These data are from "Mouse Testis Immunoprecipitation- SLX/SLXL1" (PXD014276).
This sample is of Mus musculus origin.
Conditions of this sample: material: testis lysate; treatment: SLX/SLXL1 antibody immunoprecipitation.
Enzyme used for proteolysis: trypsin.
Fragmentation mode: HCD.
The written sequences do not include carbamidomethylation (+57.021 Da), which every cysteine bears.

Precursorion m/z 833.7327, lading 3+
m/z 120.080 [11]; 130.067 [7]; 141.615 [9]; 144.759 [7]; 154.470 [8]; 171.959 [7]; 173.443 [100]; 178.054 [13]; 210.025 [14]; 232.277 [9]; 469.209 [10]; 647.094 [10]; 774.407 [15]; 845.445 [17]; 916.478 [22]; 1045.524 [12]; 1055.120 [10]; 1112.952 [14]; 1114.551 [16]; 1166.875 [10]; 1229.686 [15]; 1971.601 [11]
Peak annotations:
mz,ion
130.067,y2-NH3^2+
774.407,y7
845.445,y8
916.478,y9
1045.524,y10
Candidates, best first:
1) ALEEDEPQGGEVSLEAAGDNLVEK, probability 60%
2) anything else, probability 40%